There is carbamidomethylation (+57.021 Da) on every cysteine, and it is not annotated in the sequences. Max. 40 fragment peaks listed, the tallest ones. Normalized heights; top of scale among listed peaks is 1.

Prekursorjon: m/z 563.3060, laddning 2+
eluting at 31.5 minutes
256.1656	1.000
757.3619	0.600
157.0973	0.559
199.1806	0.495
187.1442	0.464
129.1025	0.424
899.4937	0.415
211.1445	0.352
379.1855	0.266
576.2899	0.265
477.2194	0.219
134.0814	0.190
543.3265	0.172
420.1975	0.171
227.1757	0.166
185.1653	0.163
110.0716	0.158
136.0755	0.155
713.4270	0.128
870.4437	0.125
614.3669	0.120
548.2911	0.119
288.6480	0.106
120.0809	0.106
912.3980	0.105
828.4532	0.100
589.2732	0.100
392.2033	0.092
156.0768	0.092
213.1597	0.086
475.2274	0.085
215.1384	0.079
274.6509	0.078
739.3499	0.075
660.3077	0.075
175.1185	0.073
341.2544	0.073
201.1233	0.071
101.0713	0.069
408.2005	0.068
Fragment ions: 256.1656 [b3] | 757.3619 [y8] | 157.0973 [b2] | 129.1025 [a2] | 211.1445 [LP internal] | 379.1855 [y8++] | 477.2194 [PAGGHG internal] | 420.1975 [PAGGH internal] | 185.1653 [VL-CO internal] | 110.0716 [imm H] | 136.0755 [imm Y] | 870.4437 [y9] | 589.2732 [y6] | 213.1597 [VL internal] | 475.2274 [y4] | 660.3077 [y7]
Top hit: GVVLPAGGHGVY (prob. 99%)
Calculated mass: 1124.5978 Da
Matched intensity: 55%
Bond coverage: 6 of 11
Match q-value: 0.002
Cleavage: one end was not made by the enzyme

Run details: Protease for the digest: trypsin. Fragmentation by HCD; spectra measured on Q Exactive HF.